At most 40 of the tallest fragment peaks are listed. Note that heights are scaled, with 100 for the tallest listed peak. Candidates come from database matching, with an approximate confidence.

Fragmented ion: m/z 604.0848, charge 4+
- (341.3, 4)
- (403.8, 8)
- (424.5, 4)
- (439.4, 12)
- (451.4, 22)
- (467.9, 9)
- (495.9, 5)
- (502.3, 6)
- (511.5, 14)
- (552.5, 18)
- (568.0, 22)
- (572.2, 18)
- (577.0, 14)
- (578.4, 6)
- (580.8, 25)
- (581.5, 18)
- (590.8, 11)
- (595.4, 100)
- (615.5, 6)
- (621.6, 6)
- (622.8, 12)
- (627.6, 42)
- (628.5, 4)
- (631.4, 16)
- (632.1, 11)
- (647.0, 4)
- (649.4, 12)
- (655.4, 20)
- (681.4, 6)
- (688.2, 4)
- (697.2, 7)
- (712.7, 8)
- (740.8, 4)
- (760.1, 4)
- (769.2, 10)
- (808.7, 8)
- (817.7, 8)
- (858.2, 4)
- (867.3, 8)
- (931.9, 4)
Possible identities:
- (+304.21)-SDELGAGSMTGLPIVETK(+304.21)	0.99
Modified residues: a TMTpro tag on the N-terminus and a TMTpro tag on K18 | Calculated mass: 2412.3067 Da | Share of listed intensity explained: 47% | Species: Streptomyces venezuelae | Measured neutral mass: 2412.310 Da | Termini: one end was not made by the enzyme | Order taken from the database: S1-A6, G11-L12, P13-I14, E16-T17
What each peak is:
y3++	341.3
b6++	439.4
y1+	451.4
b7++	467.9
y6++	495.9
b8++	511.5
y2+ or y7++	552.5
b9-H2O++	568.0
b9++	577.0
y8++	580.8
b10++	627.6
y9++	631.4
y3+	681.4
y10++	697.2
y11++	740.8
y12++	769.2
b14++	817.7
b15++	867.3

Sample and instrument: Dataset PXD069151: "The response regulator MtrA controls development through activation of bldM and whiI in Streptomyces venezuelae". The sample analysed here came from Streptomyces venezuelae. Recorded for this sample: strain: NRRL B-65442; material: mycelium from agar colonies; time: 5 days; mixed channels: wild type and mtrA deletion, each on MYM agar and R2YE agar; genome: NZ_CP018074.1. Enzyme: trypsin. Acquired on Orbitrap Eclipse with CID. Expect fragment mass errors of up to 0.5 m/z.